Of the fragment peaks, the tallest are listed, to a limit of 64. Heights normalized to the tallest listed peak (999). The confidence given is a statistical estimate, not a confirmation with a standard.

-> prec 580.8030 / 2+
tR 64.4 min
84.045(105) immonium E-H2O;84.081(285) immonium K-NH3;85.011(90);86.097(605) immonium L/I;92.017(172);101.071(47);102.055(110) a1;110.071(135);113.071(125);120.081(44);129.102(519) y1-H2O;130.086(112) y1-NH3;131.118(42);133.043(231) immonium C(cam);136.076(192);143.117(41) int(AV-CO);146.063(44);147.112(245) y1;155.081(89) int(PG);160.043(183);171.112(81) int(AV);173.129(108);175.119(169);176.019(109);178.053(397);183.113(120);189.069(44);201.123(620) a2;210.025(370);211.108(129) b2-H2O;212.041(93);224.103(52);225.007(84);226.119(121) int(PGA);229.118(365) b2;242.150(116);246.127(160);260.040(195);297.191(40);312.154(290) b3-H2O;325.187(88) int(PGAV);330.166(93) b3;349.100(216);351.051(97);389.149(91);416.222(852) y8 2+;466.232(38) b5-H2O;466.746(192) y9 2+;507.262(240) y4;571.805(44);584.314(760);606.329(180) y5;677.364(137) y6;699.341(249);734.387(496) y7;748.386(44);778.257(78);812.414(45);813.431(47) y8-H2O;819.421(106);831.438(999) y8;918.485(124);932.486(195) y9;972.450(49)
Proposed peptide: EVTPGAVSC[+57.0215]IK
ID confidence: almost certain
Runners-up: nothing close
Mods: carbamidomethylation on C9
Molecular formula: C49H85N13O17S
Calculated mass: 1159.5907 Da
Bonds covered: 7 of 10
Observed mass: 1159.591 Da
Residues the ladder does not order: E1-V2, S8-I10

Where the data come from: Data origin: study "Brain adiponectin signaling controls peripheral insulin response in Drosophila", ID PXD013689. Material from Drosophila melanogaster was analysed. Sample conditions: material: whole larvae lysate; extract: anti-Myc immunoprecipitation. Peptides were produced with trypsin as the protease. Tandem mass spectra were obtained on Q Exactive.